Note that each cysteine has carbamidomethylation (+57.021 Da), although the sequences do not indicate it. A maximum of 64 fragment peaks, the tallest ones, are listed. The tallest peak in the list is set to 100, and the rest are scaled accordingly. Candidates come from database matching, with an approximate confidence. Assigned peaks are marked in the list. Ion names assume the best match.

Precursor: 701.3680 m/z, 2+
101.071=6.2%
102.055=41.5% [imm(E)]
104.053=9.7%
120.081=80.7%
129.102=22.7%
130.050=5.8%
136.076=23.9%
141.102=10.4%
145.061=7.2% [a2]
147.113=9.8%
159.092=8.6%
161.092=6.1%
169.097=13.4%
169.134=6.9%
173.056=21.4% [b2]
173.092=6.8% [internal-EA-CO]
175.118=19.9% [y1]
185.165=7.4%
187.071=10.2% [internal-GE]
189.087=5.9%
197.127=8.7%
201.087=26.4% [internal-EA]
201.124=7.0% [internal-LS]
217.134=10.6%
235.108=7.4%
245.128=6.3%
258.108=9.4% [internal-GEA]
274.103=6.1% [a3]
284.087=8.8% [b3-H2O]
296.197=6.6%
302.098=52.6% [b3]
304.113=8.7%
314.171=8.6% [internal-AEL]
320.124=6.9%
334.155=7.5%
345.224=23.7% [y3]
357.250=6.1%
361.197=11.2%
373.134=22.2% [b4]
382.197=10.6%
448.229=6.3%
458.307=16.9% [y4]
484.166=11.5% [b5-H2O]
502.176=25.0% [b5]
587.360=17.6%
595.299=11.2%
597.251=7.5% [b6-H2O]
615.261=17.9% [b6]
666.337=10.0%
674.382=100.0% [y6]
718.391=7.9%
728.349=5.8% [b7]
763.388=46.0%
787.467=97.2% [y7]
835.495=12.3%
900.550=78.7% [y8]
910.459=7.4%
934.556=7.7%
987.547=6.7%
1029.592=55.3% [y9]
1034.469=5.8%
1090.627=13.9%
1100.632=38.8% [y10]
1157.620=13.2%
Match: DGEAELLSEIGLR
Match confidence: 99%
Modified residues: none
Molecular formula: C59H100N16O23
Mass error: +4.8 ppm
Share of listed intensity explained: 61%
Cleavages seen: 9 of 12
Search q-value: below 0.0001
Apparently also in the isolation window: GVPVVTYESEEFPAFWSR [z=3] - 448.229 is y3, 595.299 is y4, 666.337 is y5, 763.388 is y6, 910.459 is y7

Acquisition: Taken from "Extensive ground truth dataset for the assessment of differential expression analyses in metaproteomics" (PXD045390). Proteins were proteolysed with trypsin. Spectra were recorded on Orbitrap Exploris 480 using HCD fragmentation.